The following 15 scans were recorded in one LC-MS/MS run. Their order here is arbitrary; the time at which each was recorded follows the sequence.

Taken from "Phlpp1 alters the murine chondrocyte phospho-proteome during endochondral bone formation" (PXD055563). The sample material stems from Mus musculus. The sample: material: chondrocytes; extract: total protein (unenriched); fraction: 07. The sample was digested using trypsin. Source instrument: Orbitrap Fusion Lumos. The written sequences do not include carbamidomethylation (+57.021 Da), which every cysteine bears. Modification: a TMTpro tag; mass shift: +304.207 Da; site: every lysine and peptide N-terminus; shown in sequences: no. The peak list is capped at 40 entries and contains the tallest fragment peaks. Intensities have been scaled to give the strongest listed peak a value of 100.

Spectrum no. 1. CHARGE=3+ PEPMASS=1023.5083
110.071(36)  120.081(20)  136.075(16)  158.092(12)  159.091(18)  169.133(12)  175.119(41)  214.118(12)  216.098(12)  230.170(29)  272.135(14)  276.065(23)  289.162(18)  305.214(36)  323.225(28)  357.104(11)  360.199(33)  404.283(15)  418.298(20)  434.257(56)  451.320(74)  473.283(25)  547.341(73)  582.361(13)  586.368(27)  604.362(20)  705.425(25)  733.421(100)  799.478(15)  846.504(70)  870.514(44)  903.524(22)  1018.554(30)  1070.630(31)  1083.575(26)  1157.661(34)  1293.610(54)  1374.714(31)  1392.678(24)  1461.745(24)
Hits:
1) ELWLGDCDVTNSGCSSLANVLLANR	99%
Interpreted peaks: 733.42 b3+ | 547.34 b2+ | 846.50 b4+ | 434.26 b1+ | 1293.61 b8+ | 870.51 y8+ | 175.12 y1+ | 305.21 cleaved tag | 1157.66 y11+ | 360.20 y3+ | 1070.63 y10+ | 1374.71 y13+ | 1018.55 b6+ | 586.37 y5+ | 705.43 a3+ | 473.28 y4+ | 1461.75 y14+ | 1392.68 b9+ | 276.07 int(DC) | 903.52 b5+ | 289.16 y2+ | 159.09 imm(W) | 799.48 y7+ | 272.14 y2-NH3+ | 158.09 y1-NH3+ | 216.10 int(TN) | 214.12 int(NV)
RT (min): 117.4

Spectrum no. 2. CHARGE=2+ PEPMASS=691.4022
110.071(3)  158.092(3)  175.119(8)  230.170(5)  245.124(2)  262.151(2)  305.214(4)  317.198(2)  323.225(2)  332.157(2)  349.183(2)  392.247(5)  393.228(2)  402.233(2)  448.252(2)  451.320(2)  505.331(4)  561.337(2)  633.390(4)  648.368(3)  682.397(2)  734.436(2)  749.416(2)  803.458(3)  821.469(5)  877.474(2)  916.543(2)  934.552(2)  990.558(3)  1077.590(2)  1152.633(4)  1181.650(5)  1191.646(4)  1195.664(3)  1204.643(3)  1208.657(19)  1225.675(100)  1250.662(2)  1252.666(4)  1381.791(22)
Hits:
1) SLQTSLVSSR	99%
Interpreted peaks: 1381.79 precursor+ | 175.12 y1+ | 821.47 b5+ | 392.25 b1+ | 505.33 b2+ | 633.39 b3+ | 305.21 cleaved tag | 803.46 b5-H2O+ | 648.37 y6+ | 990.56 y9+ | 158.09 y1-NH3+ | 332.16 y3-NH3+ | 749.42 y7+ | 349.18 y3+ | 448.25 y4+ | 245.12 y2-NH3+ | 934.55 b6+ | 877.47 y8+ | 734.44 b4+ | 561.34 y5+ | 262.15 y2+ | 916.54 b6-H2O+ | 682.40 precursor-H2O++
RT (min): 60.2

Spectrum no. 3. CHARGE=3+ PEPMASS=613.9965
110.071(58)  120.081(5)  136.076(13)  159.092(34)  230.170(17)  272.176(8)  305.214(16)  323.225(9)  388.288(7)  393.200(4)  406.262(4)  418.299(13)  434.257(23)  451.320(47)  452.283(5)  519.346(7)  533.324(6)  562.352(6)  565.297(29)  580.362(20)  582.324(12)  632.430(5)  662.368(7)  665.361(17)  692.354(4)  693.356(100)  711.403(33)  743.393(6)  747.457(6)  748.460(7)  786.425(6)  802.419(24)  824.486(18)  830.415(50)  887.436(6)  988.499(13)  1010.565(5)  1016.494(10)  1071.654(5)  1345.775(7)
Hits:
1) EMQHWIMEK	99%
Interpreted peaks: 693.36 b3+ | 110.07 imm(H) | 830.42 b4+ | 451.32 y1+ | 159.09 imm(W) | 711.40 y3+ | 565.30 b2+ | 802.42 a4+ | 434.26 b1+ | 580.36 y2+ | 824.49 y4+ | 665.36 a3+ | 305.21 cleaved tag | 988.50 a5+ | 1016.49 b5+ | 562.35 y2-H2O+ | 1010.57 y5+ | 406.26 a1+
RT (min): 80.0

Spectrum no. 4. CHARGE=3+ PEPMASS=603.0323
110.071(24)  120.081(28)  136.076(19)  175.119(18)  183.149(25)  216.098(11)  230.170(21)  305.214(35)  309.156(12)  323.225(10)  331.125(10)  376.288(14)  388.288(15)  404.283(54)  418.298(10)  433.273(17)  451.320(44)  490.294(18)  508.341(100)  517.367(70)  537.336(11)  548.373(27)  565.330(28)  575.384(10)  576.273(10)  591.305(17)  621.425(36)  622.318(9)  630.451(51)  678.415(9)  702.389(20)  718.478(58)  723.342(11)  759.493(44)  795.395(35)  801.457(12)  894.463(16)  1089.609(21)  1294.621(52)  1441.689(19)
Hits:
1) VILESQDPLGK	99%
Interpreted peaks: 508.34 y2+ | 517.37 b2+ | 718.48 y4+ | 404.28 b1+ | 630.45 b3+ | 451.32 y1+ | 759.49 b4+ | 621.43 y3+ | 305.21 cleaved tag | 1089.61 b7+ | 376.29 a1+ | 216.10 int(SQ) | 331.13 int(SQD)
RT (min): 91.5

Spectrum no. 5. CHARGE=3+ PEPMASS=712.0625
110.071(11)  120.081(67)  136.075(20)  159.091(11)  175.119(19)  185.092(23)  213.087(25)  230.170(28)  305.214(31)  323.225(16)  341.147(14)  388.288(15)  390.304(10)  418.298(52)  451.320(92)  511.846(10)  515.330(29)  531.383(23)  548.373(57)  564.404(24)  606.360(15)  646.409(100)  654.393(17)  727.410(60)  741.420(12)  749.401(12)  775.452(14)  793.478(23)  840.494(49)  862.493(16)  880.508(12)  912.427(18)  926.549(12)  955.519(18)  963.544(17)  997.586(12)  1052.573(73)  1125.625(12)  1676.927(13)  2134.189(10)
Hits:
1) ILDFSTTPDLPDQVLR	99%
Interpreted peaks: 646.41 b3+ | 1052.57 y9+ | 120.08 imm(F) | 727.41 y6+ | 418.30 b1+ | 840.49 y7+ | 305.21 cleaved tag | 515.33 y4+ | 213.09 int(PD) | 793.48 b4+ | 531.38 b2+ | 185.09 int(PD-CO) | 175.12 y1+ | 955.52 y8+ | 963.54 b6-H2O+ | 862.49 b5-H2O+ | 341.15 int(PDQ) | 880.51 b5+ | 390.30 a1+
RT (min): 114.5

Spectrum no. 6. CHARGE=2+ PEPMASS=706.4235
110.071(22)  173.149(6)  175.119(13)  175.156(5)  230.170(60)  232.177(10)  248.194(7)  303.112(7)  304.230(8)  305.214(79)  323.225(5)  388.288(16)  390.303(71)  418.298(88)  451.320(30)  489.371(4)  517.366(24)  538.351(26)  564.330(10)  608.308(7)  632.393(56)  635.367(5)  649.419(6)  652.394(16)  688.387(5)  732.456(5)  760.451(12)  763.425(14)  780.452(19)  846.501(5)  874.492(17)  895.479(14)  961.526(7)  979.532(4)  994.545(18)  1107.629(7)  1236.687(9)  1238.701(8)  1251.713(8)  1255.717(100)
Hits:
1) IVDQNSK	99%
Interpreted peaks: 418.30 b1+ | 305.21 cleaved tag | 390.30 a1+ | 632.39 b3+ | 451.32 y1+ | 538.35 y2+ | 517.37 b2+ | 780.45 y4+ | 994.55 y6+ | 874.49 b5+ | 652.39 y3+ | 763.43 y4-NH3+ | 895.48 y5+ | 760.45 b4+ | 961.53 b6+ | 846.50 a5+ | 635.37 y3-NH3+ | 732.46 a4+ | 489.37 a2+
RT (min): 50.6

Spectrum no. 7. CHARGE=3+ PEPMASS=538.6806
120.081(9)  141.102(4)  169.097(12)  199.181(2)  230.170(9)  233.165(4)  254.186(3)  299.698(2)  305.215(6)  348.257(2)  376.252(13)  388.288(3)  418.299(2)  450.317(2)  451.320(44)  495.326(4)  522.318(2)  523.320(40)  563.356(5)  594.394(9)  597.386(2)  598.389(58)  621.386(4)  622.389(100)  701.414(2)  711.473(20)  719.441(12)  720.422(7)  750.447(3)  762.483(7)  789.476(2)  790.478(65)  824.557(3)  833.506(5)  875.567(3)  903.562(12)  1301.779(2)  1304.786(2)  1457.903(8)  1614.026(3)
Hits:
1) AFVPAILFK	99%
Interpreted peaks: 622.39 b3+ | 790.48 b5+ | 598.39 y2+ | 451.32 y1+ | 523.32 b2+ | 711.47 y3+ | 376.25 b1+ | 719.44 b4+ | 903.56 b6+ | 169.10 int(PA) | 594.39 a3+ | 120.08 imm(F) | 762.48 a5+ | 305.22 cleaved tag | 141.10 int(PA-CO) | 495.33 a2+ | 1614.03 precursor+ | 824.56 y4+ | 875.57 a6+ | 348.26 a1+ | 299.70 y2++
RT (min): 119.6

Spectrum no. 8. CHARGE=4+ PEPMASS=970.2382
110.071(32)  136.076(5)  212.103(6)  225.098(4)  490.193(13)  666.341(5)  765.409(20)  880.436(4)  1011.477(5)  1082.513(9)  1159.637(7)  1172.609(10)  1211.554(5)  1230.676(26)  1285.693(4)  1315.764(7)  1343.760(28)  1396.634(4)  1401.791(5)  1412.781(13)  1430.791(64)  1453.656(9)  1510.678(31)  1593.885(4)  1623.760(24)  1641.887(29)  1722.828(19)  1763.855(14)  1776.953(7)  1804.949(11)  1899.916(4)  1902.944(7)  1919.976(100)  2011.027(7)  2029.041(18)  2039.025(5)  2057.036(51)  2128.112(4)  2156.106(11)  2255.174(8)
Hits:
1) TERPVNSAALSPNYDHVVLGGGQEAMDVTTTSTR	99%
Interpreted peaks: 1919.98 b15+ | 1430.79 b11+ | 2057.04 b16+ | 110.07 imm(H) | 1510.68 y15+ | 1641.89 b13+ | 1343.76 b10+ | 1230.68 b9+ | 1623.76 y16+ | 765.41 y7+ | 1722.83 y17+ | 2029.04 a16+ | 490.19 int(PNYD) | 1412.78 b11-H2O+ | 1804.95 b14+ | 2156.11 b17+ | 1453.66 y14+ | 1082.51 y10+ | 2255.17 b18+ | 1159.64 b8+ | 1315.76 a10+ | 1902.94 b15-NH3+ | 1776.95 a14+ | 212.10 int(PN) | 1211.55 y11+ | 136.08 imm(Y) | 1011.48 y9+ | 2039.03 b16-H2O+ | 666.34 y6+ | 2128.11 a17+ | 1396.63 y13+ | 880.44 y8+
RT (min): 75.9

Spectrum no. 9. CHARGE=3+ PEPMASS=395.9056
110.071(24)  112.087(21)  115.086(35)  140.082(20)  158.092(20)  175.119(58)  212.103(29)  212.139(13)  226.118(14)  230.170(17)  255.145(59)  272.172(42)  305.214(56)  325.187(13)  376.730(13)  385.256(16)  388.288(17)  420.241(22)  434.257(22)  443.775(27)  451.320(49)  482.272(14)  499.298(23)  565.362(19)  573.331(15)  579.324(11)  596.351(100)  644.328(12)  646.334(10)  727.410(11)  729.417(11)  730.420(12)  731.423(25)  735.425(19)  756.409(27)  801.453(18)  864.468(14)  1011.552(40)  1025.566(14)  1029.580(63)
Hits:
1) ERPNLPR	99%
Interpreted peaks: 596.35 y5+ | 255.15 y2-NH3+ | 175.12 y1+ | 305.21 cleaved tag | 272.17 y2+ | 212.10 int(PN) | 499.30 y4+ | 434.26 b1+ | 112.09 imm(R-NH3) | 158.09 y1-NH3+ | 735.43 y6-NH3+ | 801.45 b4+ | 385.26 y3+ | 573.33 b2-NH3+ | 482.27 y4-NH3+ | 376.73 y6++ | 325.19 int(PNL) | 579.32 y5-NH3+
RT (min): 35.0

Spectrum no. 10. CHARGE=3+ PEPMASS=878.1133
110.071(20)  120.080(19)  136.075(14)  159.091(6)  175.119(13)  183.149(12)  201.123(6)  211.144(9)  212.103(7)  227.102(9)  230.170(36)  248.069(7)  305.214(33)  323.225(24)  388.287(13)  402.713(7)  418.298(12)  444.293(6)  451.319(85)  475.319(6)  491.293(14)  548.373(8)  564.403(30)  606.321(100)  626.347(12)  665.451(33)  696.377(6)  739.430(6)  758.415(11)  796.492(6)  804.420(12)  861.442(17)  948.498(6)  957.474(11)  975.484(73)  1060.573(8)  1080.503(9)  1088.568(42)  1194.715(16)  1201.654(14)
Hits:
1) WDPTGNLLASCSDDMTLK	99%
Interpreted peaks: 606.32 b2+ | 451.32 y1+ | 975.48 b6+ | 1088.57 b7+ | 305.21 cleaved tag | 665.45 y3+ | 564.40 y2+ | 861.44 b5+ | 1201.65 b8+ | 491.29 b1+ | 804.42 b4+ | 957.47 b6-H2O+ | 1060.57 a7+ | 248.07 int(SC) | 796.49 y4+ | 159.09 imm(W)
RT (min): 106.9

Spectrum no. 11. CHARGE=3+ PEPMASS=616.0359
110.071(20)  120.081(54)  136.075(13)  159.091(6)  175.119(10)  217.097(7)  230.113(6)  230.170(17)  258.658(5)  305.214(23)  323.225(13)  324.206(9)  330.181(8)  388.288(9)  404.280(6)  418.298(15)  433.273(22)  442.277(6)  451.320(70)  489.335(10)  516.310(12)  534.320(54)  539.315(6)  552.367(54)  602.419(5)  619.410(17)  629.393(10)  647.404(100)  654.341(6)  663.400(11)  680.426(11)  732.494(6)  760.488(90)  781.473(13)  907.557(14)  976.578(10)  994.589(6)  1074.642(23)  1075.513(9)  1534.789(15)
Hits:
1) QTLLFSATQTK	99%
Interpreted peaks: 647.40 b3+ | 760.49 b4+ | 451.32 y1+ | 120.08 imm(F) | 534.32 b2+ | 552.37 y2+ | 305.21 cleaved tag | 433.27 b1+ | 619.41 a3+ | 907.56 b5+ | 781.47 y4+ | 516.31 b2-H2O+ | 680.43 y3+ | 663.40 y3-NH3+ | 629.39 b3-H2O+ | 976.58 b6-H2O+ | 230.11 int(TQ) | 994.59 b6+ | 732.49 a4+
RT (min): 87.7

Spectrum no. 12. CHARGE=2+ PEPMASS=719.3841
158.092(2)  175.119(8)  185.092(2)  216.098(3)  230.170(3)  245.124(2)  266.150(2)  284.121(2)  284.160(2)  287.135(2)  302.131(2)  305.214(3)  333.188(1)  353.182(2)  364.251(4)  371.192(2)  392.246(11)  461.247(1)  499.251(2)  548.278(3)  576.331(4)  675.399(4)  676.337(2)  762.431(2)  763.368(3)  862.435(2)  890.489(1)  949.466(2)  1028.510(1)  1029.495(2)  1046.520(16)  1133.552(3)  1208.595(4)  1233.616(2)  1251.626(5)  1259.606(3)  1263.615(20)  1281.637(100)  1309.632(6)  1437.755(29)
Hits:
1) SPSVSQSQASR	99%
Interpreted peaks: 1437.76 precursor+ | 1046.52 y10+ | 392.25 b1+ | 175.12 y1+ | 675.40 b4+ | 364.25 a1+ | 576.33 b3+ | 763.37 y7+ | 305.21 cleaved tag | 548.28 y5+ | 266.15 int(PSV-H2O) | 1029.50 y10-NH3+ | 949.47 y9+ | 158.09 y1-NH3+ | 762.43 b5+ | 676.34 y6+ | 371.19 int(PSVS) | 287.14 int(SQA) | 862.44 y8+ | 499.25 int(PSVSQ) | 245.12 y2-NH3+ | 284.16 int(PSV) | 890.49 b6+ | 1028.51 y10-H2O+ | 461.25 y4+ | 333.19 y3+
RT (min): 27.8

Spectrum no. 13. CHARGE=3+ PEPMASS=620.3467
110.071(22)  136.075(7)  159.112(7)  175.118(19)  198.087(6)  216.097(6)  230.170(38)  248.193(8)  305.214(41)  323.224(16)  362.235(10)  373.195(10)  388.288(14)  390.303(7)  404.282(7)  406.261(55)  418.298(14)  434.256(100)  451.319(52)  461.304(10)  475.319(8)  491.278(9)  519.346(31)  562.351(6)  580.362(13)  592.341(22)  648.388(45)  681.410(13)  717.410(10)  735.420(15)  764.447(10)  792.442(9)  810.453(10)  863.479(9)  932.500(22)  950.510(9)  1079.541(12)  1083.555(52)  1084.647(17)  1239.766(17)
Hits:
1) TLESQSVETEK	99%
Interpreted peaks: 406.26 b1+ | 451.32 y1+ | 648.39 b3+ | 305.21 cleaved tag | 519.35 b2+ | 932.50 b6-H2O+ | 735.42 b4+ | 580.36 y2+ | 681.41 y3+ | 717.41 b4-H2O+ | 810.45 y4+ | 792.44 y4-H2O+ | 863.48 b5+ | 950.51 b6+ | 562.35 y2-H2O+
RT (min): 55.9

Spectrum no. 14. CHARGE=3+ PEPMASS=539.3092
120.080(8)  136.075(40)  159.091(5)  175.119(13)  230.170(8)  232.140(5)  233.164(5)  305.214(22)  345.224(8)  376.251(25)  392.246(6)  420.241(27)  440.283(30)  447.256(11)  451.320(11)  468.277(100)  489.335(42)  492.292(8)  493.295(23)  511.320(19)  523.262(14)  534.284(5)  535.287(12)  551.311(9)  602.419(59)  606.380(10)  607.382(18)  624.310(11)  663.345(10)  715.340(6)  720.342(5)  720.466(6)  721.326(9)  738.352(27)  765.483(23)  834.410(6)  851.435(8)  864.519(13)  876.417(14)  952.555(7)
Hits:
1) AILYLNTGYQR	99%
Interpreted peaks: 602.42 b3+ | 489.34 b2+ | 136.08 imm(Y) | 738.35 y6+ | 376.25 b1+ | 765.48 b4+ | 305.21 cleaved tag | 523.26 y4+ | 175.12 y1+ | 624.31 y5+ | 721.33 y6-NH3+ | 851.44 y7+ | 834.41 y7-NH3+ | 720.34 y6-H2O+
RT (min): 88.1

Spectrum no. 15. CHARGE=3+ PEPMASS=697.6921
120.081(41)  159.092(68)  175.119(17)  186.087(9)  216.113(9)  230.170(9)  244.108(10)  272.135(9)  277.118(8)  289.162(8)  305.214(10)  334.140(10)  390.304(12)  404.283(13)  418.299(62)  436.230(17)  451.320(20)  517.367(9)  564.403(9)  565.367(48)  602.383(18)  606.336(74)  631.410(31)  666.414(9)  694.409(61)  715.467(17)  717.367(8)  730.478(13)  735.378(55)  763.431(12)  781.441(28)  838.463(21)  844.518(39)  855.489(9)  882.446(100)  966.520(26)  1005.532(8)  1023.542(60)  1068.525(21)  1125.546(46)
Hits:
1) LFESGQGWFEGLFNR	99%
Interpreted peaks: 882.45 y7+ | 606.34 y5+ | 159.09 imm(W) | 418.30 b1+ | 694.41 b3+ | 1023.54 b7+ | 735.38 y6+ | 565.37 b2+ | 1125.55 y9+ | 120.08 imm(F) | 781.44 b4+ | 966.52 b6+ | 838.46 b5+ | 1068.53 y8+ | 175.12 y1+ | 436.23 y3+ | 390.30 a1+ | 763.43 b4-H2O+ | 244.11 int(GW) | 334.14 int(FEG) | 305.21 cleaved tag | 272.14 y2-NH3+ | 216.11 int(GW-CO) | 666.41 a3+ | 186.09 int(GQ) | 1005.53 b7-H2O+ | 289.16 y2+ | 277.12 int(FE) | 717.37 y6-H2O+
RT (min): 124.8